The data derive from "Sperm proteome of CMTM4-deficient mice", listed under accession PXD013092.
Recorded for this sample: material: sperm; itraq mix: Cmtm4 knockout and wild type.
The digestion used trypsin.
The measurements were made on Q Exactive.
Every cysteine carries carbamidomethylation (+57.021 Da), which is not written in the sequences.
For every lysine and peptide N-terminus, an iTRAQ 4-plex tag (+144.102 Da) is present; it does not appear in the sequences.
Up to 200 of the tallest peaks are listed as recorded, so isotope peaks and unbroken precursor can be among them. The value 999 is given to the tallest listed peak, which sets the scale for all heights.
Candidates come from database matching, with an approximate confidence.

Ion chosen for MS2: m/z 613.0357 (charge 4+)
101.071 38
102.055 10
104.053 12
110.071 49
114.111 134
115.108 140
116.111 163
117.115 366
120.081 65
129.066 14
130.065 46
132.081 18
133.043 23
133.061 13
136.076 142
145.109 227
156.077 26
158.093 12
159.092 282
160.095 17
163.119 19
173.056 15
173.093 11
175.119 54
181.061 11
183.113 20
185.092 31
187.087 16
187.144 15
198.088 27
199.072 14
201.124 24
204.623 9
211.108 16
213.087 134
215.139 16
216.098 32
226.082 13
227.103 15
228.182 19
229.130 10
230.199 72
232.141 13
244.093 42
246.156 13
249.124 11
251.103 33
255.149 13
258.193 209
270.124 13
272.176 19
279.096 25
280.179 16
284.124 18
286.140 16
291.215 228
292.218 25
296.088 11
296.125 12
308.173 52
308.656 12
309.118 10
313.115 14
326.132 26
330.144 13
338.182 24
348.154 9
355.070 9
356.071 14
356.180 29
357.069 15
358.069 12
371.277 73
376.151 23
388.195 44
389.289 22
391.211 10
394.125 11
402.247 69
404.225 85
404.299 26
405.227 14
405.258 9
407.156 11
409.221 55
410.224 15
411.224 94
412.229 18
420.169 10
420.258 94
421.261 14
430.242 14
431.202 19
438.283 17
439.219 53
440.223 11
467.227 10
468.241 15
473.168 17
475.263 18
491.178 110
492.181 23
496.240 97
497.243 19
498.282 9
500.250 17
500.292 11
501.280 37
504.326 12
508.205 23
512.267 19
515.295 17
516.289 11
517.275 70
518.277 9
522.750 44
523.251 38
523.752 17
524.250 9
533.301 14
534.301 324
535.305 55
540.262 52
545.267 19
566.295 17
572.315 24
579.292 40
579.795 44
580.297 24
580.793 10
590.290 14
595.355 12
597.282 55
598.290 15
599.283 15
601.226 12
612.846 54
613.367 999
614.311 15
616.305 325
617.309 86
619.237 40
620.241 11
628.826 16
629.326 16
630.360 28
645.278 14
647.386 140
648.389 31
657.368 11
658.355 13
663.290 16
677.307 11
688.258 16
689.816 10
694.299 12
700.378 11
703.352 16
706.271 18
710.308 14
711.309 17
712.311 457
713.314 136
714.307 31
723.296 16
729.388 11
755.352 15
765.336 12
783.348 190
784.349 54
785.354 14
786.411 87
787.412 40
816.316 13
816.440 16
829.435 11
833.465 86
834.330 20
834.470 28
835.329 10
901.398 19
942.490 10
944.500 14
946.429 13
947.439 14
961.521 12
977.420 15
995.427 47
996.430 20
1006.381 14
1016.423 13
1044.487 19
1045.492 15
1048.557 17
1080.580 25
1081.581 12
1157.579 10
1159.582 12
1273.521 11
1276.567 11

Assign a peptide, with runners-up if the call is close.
{"YTMGDAPDYDQSQWLNEK": "high"}

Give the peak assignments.
101.07  immonium Q
102.06  immonium E
104.05  immonium M
114.11  reporter
115.11  reporter
116.11  reporter
117.12  reporter
136.08  immonium Y
145.11  whole tag
159.09  immonium W
160.10  immonium W 13C
173.06  int GD
185.09  int PD-CO
198.09  int QS-H2O
213.09  int PD
216.10  int QS
244.09  int DQ
251.10  int DY-CO
279.10  int DY
280.18  a1
284.12  int DAP
291.22  y1
292.22  y1 13C
308.17  b1
376.15  int PDY
391.21  b2-H2O
394.13  int DYD
402.25  y2-H2O
407.16  int YDQ
409.22  b2
410.22  b2 13C
420.26  y2
421.26  y2 13C
491.18  int PDYD
492.18  int PDYD 13C
512.27  a3
516.29  y3-H2O
517.28  y3-NH3
518.28  y3-NH3 13C
534.30  y3
535.31  y3 13C
540.26  b3
597.28  b4
598.29  b4 13C
619.24  int PDYDQ
620.24  int PDYDQ 13C
630.36  y4-NH3
647.39  y4
648.39  y4 13C
694.30  b5-H2O
706.27  int PDYDQS
712.31  b5
713.31  b5 13C
755.35  a6
765.34  b6-H2O
783.35  b6
784.35  b6 13C
785.35  b6 13C2
816.44  y5-NH3
833.47  y5
834.47  y5 13C
944.50  y6-NH3
946.43  y15-H2O++
961.52  y6
977.42  b8-H2O
995.43  b8
996.43  b8 13C
1048.56  y7
1159.58  y8-NH3
1273.52  b10

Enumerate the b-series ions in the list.
b1, b2, b3, b4, b5, b6, b8 and b10.

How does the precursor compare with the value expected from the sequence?
The computed m/z is 613.0360; the error is therefore -0.4 ppm.

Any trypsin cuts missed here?
No site was missed.

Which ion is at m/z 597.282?
That peak, m/z 597.282, is b4: the first 4 residues (YTMG), charge 1+.